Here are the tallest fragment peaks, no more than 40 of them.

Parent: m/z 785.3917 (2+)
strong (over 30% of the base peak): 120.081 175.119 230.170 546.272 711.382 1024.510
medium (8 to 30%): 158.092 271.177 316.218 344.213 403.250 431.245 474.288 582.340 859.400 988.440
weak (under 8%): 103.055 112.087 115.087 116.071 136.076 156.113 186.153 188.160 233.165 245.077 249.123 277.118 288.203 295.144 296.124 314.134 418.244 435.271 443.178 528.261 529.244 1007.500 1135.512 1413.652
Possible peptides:
* (tmt)-NSDPTDEFFLR, very strong, 99%
PTMs: a TMT 6/10/11-plex tag on the N-terminus; Elemental formula: C67[13C]4H105N16[15N]O23; Theoretical neutral mass: 1568.7674 Da; Precursor error: +0.9 ppm; Bonds covered: 8 of 10; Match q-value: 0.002; Protein: Collagen alpha-3(VI) chain (Col6a3, E9PWQ3); Location: 1681-1691; Measured neutral mass: 1568.769 Da; Cleavage: one end was not made by the enzyme; Order taken from the database: P4-D6
Fragment annotation:
imm. R-NH3: 112.09
imm. F: 120.08
y1-NH3: 158.09
y1: 175.12
cleaved tag: 230.17
int. DE: 245.08
int. EF-CO: 249.12
y2-NH3: 271.18
int. EF: 277.12
y2: 288.20
int. FF: 295.14
int. DPT-H2O: 296.12
int. DPT: 314.13
a1: 316.22
b1: 344.21
a2: 403.25
y3-NH3: 418.24
b2: 431.25
y3: 435.27
int. PTDE: 443.18
b3-H2O: 528.26
b3-NH3: 529.24
b3: 546.27
y4: 582.34
y5: 711.38
b6: 859.40
b7: 988.44
y8: 1024.51
b8: 1135.51

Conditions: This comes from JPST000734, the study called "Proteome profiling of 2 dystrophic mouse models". Sample: Mus musculus. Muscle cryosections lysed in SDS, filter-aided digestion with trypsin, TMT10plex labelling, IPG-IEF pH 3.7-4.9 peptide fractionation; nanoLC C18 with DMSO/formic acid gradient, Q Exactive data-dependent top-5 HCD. Digest: trypsin. Peptides were fragmented with HCD and the spectra were recorded on Q Exactive.